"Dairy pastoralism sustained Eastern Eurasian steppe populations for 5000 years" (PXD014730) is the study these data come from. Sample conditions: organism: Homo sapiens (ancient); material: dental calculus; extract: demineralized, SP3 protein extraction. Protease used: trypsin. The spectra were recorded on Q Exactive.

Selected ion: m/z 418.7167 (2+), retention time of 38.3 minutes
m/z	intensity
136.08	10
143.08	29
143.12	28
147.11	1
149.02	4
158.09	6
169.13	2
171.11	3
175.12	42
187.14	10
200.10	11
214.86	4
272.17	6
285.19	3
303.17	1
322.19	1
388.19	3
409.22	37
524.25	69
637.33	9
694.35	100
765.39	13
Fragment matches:
175.12	y1
322.19	y2
409.22	y3
524.25	y4
637.33	y5
694.35	y6
765.39	y7
143.08	b2
200.10	b3
158.09	y1-NH3
143.12	internal-GI-CO
171.11	internal-GI
Top candidate: AAGIDSFR
Reliability: 99%
Alternatives: none
Calculated mass: 835.4188 Da
Error: +0.0 ppm
Bonds covered: 7 of 7
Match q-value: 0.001
Measured neutral mass: 835.419 Da